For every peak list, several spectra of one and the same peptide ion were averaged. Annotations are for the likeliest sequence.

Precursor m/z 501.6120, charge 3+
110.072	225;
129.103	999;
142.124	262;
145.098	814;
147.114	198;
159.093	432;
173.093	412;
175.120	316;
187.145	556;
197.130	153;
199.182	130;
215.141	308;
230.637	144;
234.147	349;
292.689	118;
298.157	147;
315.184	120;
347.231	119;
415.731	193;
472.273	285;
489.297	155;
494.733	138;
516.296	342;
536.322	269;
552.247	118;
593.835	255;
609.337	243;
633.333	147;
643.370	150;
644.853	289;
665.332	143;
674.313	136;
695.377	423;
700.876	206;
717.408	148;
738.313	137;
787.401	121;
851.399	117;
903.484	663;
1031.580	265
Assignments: 147.114 -> y(1) +K | 234.147 -> y(2) +S | 347.231 -> y(3) +L | 903.484 -> y(8) | 1031.580 -> y(9) +K | 516.296 -> y(9)^2+ | 609.337 -> y(10)^2+ +W | 644.853 -> y(11)^2+ +A | 695.377 -> y(12)^2+ +T | 215.141 -> b(2) +IT | 129.103 -> y(1)-H2O | 197.130 -> b(2)-H2O | 187.145 -> a(2) | 145.098 -> internal-TA-CO | 173.093 -> internal-TA | 315.184 -> internal-WK | 159.093 -> imm. W
Sequences that fit:
1. ITAWKGQEELLSK (prob. 99%)
Molecular formula: C68H111N17O21; Theoretical neutral mass: 1501.8140 Da; Intensity explained: 62%; Protein match: L-serine dehydratase TdcG (tdcG, P42630); Residues the ladder does not order: G6-L10

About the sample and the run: Taxonomy: Escherichia coli. The technique used to fragment the peptides was HCD.